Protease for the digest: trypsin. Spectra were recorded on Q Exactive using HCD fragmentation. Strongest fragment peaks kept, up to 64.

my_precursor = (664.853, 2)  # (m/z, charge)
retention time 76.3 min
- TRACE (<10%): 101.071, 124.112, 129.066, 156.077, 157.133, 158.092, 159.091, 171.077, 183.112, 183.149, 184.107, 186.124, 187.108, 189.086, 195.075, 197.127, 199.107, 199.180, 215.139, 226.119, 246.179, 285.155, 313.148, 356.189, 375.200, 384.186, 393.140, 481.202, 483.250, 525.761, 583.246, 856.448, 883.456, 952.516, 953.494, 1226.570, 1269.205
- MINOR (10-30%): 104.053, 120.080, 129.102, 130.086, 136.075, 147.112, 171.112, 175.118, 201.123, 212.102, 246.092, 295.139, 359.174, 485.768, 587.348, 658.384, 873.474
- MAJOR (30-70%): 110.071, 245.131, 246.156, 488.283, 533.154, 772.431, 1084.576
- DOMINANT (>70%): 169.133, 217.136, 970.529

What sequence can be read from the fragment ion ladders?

Charge 2+ and m/z 664.853 put the neutral mass of the precursor at 1327.691 Da.

Take water plus a proton (19.018) as the start and read the y series from the C-terminus:
y1 175.118: +156.100 = R
y2 246.156: +71.038 = A
y3 375.200: +129.044 = E
y4 488.283: +113.083 = L/I
y5 587.348: +99.065 = V
y6 658.384: +71.036 = A
y7 772.431: +114.047 = N
y8 873.474: +101.043 = T
y9 970.529: +97.055 = P
y10 1084.576: +114.047 = N
Mass difference, last y ion to MH+: 244.12 = a gap consistent with F + P, or L/I + M

b ladder (N-terminus first), start = proton (1.007):
b2 245.131: +244.124 = a gap consistent with F + P, or L/I + M
b3 359.174: +114.043 = N

These singly charged ions give only part of the sequence: {244.124}NPTNAVLEAR. I and L are not distinguished.

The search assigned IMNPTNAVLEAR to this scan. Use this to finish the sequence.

244.124 Da is IM, whose residues add up to 244.125.
The whole peptide comes to 1327.692 Da, against 1327.691 measured.

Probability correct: 99%
Peak labels: a2 (217.136) | y9 (970.529) | b2 (245.131) | y7 (772.431) | y2 (246.156) | y10 (1084.576) | y4 (488.283) | y5 (587.348) | y8 (873.474) | y9(2+) (485.768) | y6 (658.384) | y1 (175.118) | internal-MN (246.092) | imm(M) (104.053) | b3 (359.174) | internal-AV (171.112) | internal-NP (212.102) | internal-NPT-H2O (295.139) | y3 (375.200) | internal-NPT (313.148) | y9-H2O (952.516) | internal-PTNA (384.186) | internal-NAV (285.155) | internal-PT (199.107) | y1-NH3 (158.092) | y9-NH3 (953.494) | internal-NP-CO (184.107) | y8-NH3 (856.448)